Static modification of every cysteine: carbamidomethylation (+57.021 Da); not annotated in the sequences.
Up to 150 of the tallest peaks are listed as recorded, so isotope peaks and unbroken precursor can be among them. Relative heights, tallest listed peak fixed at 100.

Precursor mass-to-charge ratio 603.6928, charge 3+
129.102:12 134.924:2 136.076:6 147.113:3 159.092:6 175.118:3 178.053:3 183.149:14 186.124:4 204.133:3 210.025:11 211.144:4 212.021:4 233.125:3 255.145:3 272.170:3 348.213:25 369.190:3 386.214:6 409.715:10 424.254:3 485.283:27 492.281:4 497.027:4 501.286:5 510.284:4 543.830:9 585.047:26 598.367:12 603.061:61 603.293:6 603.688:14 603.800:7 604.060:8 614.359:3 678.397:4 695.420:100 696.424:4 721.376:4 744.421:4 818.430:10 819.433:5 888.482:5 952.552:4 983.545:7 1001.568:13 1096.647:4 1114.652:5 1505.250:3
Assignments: 175.118: y1, 183.149: internal-IP-CO, 186.124: internal-GK, 211.144: internal-IP, 255.145: y2-NH3, 272.170: y2, 348.213: y6++, 369.190: y3-NH3, 386.214: y3, 424.254: internal-PIVN, 485.283: y4, 492.281: b10-H2O++, 501.286: b10++, 598.367: y5, 603.688: precursor+++, 678.397: y6-NH3, 695.420: y6, 696.424: y6 13C, 744.421: b7, 952.552: y9, 983.545: b10-H2O, 1001.568: b10, 1096.647: b11-H2O, 1114.652: b11
Proposed peptides:
1) LGKTTKDLGSIPIVNPR: 99%
Modifications: none | Error: +2.5 ppm | Intensity explained: 56% | Backbone bonds with an ion: 9 of 16

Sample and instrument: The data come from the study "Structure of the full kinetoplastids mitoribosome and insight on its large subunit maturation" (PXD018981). Species listed for the study: Leishmania tarentolae and Trypanosoma cruzi cruzi. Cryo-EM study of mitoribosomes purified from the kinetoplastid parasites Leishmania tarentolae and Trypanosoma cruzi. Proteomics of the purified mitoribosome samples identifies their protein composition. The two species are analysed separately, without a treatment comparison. The digesting enzyme was trypsin. The mass spectrometer was Q Exactive.